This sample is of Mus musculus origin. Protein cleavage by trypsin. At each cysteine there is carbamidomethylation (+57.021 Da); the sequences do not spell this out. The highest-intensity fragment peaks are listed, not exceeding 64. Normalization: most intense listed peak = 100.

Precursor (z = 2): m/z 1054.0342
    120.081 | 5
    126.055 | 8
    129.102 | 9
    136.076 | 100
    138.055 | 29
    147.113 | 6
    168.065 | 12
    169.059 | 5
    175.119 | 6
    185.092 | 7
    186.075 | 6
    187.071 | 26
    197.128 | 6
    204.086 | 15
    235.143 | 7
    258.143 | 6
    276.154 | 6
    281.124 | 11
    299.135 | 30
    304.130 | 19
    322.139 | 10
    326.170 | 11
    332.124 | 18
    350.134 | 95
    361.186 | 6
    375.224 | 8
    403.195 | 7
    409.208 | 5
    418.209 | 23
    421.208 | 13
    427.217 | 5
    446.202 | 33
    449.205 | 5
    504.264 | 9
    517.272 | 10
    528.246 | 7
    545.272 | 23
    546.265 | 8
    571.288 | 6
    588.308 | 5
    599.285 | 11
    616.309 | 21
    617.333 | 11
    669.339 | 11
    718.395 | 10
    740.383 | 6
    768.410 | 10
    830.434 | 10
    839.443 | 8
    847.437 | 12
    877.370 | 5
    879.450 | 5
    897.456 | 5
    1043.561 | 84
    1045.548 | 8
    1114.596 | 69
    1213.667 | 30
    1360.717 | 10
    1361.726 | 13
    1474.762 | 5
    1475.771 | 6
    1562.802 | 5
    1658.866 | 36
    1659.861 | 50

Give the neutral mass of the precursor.
Evaluating 2 × (m/z − 1.00728) gives 2106.054 Da.

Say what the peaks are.
120.08 (imm. F), 129.10 (y1-H2O), 136.08 (imm. Y), 147.11 (y1), 169.06 (b2-H2O), 185.09 (int. PS), 187.07 (b2), 197.13 (int. VP), 258.14 (y2-H2O), 276.15 (y2), 281.12 (int. PSN-H2O), 299.14 (int. PSN), 322.14 (a3), 326.17 (int. PVE), 332.12 (b3-H2O), 350.13 (b3), 361.19 (int. NFV), 375.22 (y3), 421.21 (a4), 427.22 (int. PVET), 446.20 (int. PSNF), 449.21 (b4), 504.26 (y4), 528.25 (b5-H2O), 545.27 (int. PSNFV), 546.27 (b5), 616.31 (int. PSNFVA), 718.40 (y6), 847.44 (y7), 877.37 (b8-NH3), 1043.56 (y9), 1114.60 (y10), 1213.67 (y11), 1360.72 (y12), 1361.73 (y12 13C), 1474.76 (y13), 1475.77 (y13 13C), 1658.87 (y15), 1659.86 (y15 13C)

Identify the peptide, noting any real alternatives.
1. EGYVPSNFVAPVETLEVEK (confident, 99%)

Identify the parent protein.
Tyrosine-protein kinase Blk (Blk, P16277), residues 99 to 117.

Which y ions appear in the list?
y1, y2, y3, y4, y6, y7, y9, y10, y11, y12, y13 and y15.

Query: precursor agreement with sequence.
Against the calculated m/z of 1054.0333, the error is +0.8 ppm.

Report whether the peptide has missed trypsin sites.
None present.